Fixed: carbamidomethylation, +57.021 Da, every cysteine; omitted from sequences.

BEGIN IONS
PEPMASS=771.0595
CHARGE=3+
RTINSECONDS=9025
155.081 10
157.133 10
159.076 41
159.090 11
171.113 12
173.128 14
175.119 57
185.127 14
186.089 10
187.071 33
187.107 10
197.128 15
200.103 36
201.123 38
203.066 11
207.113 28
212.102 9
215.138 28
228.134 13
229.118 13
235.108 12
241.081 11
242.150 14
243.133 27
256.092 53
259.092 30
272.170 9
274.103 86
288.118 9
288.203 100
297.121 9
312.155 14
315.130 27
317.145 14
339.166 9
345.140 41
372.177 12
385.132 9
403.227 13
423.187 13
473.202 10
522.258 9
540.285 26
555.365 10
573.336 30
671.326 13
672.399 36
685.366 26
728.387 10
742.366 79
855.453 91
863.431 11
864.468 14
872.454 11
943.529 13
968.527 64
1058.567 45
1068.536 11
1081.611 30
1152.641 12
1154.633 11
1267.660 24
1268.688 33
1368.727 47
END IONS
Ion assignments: {"157.133": "AL-CO internal", "159.076": "b2", "173.128": "VT-CO internal", "175.119": "y1", "185.127": "AL internal", "187.071": "DA internal", "200.103": "AQ internal", "201.123": "VT internal", "203.066": "SD internal", "215.138": "LE-CO internal", "229.118": "EV internal", "241.081": "EE-H2O internal", "242.150": "QL internal", "243.133": "LE internal", "256.092": "b3-H2O", "259.092": "EE internal", "274.103": "b3", "288.118": "TDA internal", "288.203": "y2", "315.130": "DAQ internal", "317.145": "a4", "345.140": "b4", "372.177": "LEE internal", "403.227": "y3", "473.202": "b5", "540.285": "y4", "671.326": "y5", "742.366": "y6", "855.453": "y7", "863.431": "y15²⁺", "968.527": "y8", "1068.536": "y19-NH3²⁺", "1081.611": "y9", "1152.641": "y10", "1267.660": "y11", "1368.727": "y12"}
Candidates:
1. ASDAQLEEVTDALLLAMHDLR: 0.99
Mods: none | Theoretical neutral mass: 2310.1526 Da | Error: +1.8 ppm | Matched intensity: 72% | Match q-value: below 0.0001 | Residues the ladder does not order: A1-S2, E7-V9

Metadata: Species in the dataset: Alteromonas macleodii and Ruegeria pomeroyi DSS-3. Experimental condition: strain: DSS-3; material: cells; medium: glucose + acetate. Cleaved with trypsin. MS/MS acquired on Orbitrap Fusion.